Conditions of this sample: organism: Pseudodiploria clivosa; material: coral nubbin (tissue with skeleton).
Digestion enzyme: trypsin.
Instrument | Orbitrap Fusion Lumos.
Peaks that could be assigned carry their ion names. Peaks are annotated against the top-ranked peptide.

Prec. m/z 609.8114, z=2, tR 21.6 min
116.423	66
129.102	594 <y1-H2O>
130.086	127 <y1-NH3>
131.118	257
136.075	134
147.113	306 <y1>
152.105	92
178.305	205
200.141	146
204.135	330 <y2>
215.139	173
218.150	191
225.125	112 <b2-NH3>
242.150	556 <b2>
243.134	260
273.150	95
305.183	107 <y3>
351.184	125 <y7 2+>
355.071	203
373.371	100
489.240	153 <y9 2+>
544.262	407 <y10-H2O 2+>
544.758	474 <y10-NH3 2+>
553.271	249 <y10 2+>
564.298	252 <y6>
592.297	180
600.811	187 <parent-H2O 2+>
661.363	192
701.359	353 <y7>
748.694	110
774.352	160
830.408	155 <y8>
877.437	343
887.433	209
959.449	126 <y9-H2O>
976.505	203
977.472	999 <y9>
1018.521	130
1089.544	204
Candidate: IQFEHGTTTGK (confidence 99%)
Calculated mass: 1217.6041 Da
Share of listed intensity explained: 61%
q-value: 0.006